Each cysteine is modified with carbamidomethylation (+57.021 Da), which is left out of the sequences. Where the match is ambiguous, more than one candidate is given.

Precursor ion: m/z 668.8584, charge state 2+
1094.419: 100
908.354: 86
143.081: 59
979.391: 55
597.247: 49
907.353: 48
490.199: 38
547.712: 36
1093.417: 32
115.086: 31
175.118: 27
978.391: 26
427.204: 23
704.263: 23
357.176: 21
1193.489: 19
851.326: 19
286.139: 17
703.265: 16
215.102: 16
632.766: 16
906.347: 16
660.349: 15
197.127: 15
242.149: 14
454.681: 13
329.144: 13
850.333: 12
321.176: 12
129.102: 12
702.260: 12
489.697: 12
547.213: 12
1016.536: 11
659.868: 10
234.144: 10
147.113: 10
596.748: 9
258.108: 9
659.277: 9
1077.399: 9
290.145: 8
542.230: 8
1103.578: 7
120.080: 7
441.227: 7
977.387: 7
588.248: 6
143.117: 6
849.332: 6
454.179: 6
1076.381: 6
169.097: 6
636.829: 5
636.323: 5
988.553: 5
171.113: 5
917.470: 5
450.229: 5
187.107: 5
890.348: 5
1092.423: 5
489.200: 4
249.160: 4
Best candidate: RDLTGSVTSVSSK
Match probability: 0.90
Modified residues: none
Formula: C54H97N17O22
Monoisotopic mass: 1335.6994 Da
Error: +2.1 ppm
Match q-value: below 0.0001
Peak identities: y_1-H2O (129.102) | y_1 (147.113) | y_2 (234.144) | y_3 (321.176) | b_9-H2O(2+) (450.229) | parent-NH3(2+) (660.349) | b_9 (917.470) | b_10 (1016.536) | b_11 (1103.578)
Probable second peptide in the scan: AAVDAGFCDHDR (2+, m/z 667.28): b_2 (143.081) | y_1 (175.118) | b_3 (242.149) | y_2 (290.145) | b_4 (357.176) | y_3 (427.204) | y_4 (542.230) | y_5 (702.260) | y_6 (849.332) | y_7 (906.347) | y_8 (977.387)

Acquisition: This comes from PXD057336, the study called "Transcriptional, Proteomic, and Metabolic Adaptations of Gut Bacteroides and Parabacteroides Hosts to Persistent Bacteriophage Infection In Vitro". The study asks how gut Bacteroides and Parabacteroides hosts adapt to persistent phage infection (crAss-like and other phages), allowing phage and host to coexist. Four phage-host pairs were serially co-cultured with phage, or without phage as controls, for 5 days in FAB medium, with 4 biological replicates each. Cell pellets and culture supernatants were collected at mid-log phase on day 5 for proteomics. Proteolysis was carried out with trypsin. Instrument used: Orbitrap Exploris 480. Fragmentation used: HCD.